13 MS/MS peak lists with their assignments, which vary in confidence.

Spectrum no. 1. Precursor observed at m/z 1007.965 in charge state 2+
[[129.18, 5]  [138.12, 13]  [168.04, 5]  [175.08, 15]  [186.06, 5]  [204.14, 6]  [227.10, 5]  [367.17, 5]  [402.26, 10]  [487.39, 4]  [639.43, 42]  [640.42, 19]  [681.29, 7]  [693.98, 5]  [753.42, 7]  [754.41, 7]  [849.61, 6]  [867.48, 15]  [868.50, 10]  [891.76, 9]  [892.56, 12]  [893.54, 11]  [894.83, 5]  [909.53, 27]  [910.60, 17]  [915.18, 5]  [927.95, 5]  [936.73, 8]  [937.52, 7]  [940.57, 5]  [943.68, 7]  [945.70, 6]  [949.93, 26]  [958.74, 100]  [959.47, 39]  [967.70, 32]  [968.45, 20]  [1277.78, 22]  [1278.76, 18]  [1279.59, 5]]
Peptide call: unidentified

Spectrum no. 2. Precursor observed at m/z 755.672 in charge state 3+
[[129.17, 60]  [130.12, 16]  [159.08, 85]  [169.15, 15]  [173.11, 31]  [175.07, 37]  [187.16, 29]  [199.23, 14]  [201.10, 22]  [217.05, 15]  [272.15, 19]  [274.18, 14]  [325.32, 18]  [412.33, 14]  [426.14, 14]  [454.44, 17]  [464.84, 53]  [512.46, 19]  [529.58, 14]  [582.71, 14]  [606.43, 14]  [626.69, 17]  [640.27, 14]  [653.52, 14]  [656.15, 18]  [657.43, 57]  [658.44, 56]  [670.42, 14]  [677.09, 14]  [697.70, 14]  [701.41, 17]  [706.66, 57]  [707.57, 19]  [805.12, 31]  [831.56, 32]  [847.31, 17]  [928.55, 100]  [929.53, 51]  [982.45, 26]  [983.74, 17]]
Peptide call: no reliable match

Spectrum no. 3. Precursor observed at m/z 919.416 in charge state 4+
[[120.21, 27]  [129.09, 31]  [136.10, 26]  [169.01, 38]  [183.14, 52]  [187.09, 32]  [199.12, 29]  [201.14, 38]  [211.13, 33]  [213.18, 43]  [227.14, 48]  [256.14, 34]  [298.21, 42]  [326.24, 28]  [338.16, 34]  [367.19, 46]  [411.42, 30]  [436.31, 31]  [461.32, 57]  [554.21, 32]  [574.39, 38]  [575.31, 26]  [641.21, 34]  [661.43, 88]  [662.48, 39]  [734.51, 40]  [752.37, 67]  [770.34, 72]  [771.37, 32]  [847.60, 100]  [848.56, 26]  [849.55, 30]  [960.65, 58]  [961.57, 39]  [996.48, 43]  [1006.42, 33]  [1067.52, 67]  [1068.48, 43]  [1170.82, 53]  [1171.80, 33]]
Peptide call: not identified

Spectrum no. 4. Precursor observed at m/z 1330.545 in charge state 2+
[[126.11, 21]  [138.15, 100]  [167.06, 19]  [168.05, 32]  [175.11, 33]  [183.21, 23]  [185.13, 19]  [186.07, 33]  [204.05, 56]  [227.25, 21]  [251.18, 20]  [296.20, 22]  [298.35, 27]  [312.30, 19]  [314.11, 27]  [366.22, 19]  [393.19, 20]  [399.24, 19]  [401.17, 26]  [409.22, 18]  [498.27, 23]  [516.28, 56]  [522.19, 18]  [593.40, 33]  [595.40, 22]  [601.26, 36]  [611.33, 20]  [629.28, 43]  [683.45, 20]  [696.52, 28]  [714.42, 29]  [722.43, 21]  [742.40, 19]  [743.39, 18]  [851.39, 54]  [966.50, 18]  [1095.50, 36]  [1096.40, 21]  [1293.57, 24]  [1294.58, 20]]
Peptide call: not identified

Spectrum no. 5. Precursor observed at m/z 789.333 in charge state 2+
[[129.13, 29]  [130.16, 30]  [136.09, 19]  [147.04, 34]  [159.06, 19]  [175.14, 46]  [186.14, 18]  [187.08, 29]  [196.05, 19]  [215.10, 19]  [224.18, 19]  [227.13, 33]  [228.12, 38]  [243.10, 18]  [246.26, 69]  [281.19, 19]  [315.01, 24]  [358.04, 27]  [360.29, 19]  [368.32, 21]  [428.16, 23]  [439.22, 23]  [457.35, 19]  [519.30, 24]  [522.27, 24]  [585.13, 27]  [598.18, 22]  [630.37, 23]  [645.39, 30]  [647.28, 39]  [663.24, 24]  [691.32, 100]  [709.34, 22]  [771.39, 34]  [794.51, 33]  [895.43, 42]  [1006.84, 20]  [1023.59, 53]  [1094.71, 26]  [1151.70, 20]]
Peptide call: SAS(ph)TGAQTFQSADAR
Estimated probability: 0.85
Next best: S(ph)ASTGAQTFQSADAR, probability 0.05; SAST(ph)GAQTFQSADAR, probability 0.05
Too few site-determining ions to place the modification firmly.
Peak annotations, taking the likeliest candidate: 159.06 (b2+), 175.14 (y1+), 228.12 (b3-H3PO4+), 246.26 (y2+), 457.35 (b6-H3PO4+), 519.30 (y5+), 585.13 (b7-H3PO4+), 630.37 (y6-NH3+), 647.28 (y6+), 794.51 (y7+), 895.43 (y8+), 1023.59 (y9+), 1094.71 (y10+), 1151.70 (y11+)

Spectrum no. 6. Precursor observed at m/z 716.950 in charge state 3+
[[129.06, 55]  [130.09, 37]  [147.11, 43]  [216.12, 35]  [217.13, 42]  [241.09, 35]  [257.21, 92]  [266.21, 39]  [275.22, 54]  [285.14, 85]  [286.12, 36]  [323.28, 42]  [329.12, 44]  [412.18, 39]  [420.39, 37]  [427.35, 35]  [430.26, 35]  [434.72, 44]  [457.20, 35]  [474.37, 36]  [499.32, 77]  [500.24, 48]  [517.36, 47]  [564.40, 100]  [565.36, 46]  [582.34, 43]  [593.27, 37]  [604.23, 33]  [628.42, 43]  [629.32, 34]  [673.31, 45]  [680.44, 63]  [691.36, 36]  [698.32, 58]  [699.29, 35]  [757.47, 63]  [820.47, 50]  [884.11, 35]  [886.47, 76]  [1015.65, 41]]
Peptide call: HFYSS(ph)SESEEEEESHKK
Estimated probability: 0.30
Next best: HFYSSS(ph)ESEEEEESHKK, probability 0.25; HFYS(ph)SSESEEEEESHKK, probability 0.25; HFYSSSES(ph)EEEEESHKK, probability 0.15
Too few site-determining ions to place the modification firmly.
Peak annotations, taking the likeliest candidate: 147.11 (y1+), 257.21 (y2-H2O+ or a2+), 275.22 (y2+), 285.14 (b2+), 412.18 (y3+), 430.26 (b3-H2O+), 499.32 (y4+), 604.23 (b5-H3PO4+), 628.42 (y5+), 757.47 (y6+), 820.47 (b14-H3PO4++), 886.47 (y7+)

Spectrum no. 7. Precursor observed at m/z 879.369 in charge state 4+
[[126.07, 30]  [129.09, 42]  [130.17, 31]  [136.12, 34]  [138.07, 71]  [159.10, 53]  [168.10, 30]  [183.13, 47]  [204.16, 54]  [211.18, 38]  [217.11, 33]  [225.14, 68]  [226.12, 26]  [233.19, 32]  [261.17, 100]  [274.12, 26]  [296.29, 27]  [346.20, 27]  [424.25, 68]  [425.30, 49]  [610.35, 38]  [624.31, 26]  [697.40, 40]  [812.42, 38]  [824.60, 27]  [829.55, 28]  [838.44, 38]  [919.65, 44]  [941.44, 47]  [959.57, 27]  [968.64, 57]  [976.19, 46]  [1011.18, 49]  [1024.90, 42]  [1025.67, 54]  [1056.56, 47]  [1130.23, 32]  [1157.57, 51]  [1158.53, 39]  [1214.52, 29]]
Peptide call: HSAES(ph)STSEDNSPEHPYLPLVTDEDSWYNK
Estimated probability: 0.25
Next best: HSAESS(ph)TSEDNSPEHPYLPLVTDEDSWYNK, probability 0.25; HSAESSTS(ph)EDNSPEHPYLPLVTDEDSWYNK, probability 0.20; HSAESSTSEDNS(ph)PEHPYLPLVTDEDSWYNK, probability 0.15; another sequence or form, probability 0.15
Too few site-determining ions to place the modification firmly.
Peak annotations, taking the likeliest candidate: 129.09 (y1-H2O+), 136.12 (immonium Y), 159.10 (immonium W), 225.14 (b2+), 261.17 (y2+), 296.29 (b3+), 424.25 (y3+), 610.35 (y4+), 697.40 (y5+), 812.42 (y6+), 829.55 (b15-H2O++), 838.44 (b15++), 919.65 (b17-H3PO4++), 941.44 (y7+), 959.57 (b17-H2O++), 968.64 (b17++), 976.19 (b18-H3PO4++), 1056.56 (y8+), 1130.23 (b20++), 1157.57 (y9+), 1158.53 (y9+ M+1), 1214.52 (b12-H3PO4+)

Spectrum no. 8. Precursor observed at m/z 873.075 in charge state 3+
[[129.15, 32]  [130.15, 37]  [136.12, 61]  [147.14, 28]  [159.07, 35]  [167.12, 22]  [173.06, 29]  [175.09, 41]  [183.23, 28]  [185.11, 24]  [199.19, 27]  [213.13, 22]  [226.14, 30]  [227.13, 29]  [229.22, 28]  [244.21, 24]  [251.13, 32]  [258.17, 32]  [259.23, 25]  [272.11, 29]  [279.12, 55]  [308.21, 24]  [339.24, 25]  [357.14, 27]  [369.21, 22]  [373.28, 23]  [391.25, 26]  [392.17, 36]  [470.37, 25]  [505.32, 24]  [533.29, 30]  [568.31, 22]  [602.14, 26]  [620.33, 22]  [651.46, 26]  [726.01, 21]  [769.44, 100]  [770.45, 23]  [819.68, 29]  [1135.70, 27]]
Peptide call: no confident match

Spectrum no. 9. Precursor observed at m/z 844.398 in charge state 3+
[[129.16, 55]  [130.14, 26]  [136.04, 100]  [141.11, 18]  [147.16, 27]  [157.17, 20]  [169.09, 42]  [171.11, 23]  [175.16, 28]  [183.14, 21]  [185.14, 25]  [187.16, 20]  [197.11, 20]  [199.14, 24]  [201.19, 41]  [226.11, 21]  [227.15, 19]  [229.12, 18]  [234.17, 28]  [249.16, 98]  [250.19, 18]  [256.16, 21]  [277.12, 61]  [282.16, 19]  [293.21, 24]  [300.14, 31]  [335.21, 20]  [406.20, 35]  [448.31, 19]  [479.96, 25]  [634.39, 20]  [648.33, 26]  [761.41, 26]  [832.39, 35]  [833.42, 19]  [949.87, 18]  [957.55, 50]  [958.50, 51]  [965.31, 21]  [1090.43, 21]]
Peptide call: unknown

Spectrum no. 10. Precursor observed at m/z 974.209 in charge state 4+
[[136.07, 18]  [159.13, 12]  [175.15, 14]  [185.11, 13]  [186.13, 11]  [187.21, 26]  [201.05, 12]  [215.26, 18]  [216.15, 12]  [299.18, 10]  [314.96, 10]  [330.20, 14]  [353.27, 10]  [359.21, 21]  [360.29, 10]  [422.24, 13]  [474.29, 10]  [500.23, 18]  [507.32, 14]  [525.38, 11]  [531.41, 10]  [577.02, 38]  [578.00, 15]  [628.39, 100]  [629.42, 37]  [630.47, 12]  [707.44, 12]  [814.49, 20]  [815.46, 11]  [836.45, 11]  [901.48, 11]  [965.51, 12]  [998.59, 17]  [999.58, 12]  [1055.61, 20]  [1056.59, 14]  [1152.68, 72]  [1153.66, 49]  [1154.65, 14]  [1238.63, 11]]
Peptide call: none found

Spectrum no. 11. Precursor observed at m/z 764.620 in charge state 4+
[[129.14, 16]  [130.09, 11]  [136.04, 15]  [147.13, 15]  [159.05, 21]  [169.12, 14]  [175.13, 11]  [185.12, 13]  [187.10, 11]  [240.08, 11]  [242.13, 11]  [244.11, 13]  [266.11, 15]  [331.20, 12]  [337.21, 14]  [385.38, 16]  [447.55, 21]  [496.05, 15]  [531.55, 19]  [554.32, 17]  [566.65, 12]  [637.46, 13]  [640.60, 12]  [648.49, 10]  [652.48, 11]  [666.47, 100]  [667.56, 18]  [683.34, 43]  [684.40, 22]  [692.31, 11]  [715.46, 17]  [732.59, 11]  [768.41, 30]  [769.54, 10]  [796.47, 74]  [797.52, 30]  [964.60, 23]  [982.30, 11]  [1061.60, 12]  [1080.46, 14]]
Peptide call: unassigned

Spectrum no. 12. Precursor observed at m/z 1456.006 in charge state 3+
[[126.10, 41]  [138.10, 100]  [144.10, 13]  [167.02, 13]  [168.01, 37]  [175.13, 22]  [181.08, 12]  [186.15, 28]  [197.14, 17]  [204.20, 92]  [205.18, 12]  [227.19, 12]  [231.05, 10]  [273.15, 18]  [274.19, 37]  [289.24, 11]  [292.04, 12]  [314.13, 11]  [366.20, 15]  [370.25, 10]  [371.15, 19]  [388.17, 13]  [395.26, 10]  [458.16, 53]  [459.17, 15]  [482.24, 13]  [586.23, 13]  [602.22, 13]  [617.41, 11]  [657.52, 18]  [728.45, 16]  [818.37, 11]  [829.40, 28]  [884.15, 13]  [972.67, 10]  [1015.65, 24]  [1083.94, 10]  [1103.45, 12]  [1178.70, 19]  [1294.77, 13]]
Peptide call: no confident match

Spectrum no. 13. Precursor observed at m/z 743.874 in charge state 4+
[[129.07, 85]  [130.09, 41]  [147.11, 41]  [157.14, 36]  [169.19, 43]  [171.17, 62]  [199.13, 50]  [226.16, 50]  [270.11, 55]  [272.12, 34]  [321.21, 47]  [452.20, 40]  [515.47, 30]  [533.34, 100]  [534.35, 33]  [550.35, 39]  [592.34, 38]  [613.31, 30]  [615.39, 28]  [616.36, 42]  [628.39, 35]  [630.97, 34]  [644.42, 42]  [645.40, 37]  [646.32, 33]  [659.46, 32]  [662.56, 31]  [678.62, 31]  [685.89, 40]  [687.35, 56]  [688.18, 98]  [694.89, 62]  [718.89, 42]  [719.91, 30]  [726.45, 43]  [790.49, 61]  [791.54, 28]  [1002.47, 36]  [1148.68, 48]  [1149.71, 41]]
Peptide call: unidentified

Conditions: Sample from Mus musculus. For these measurements the instrument was Orbitrap Fusion Lumos. Expect fragment mass errors of up to 0.5 m/z.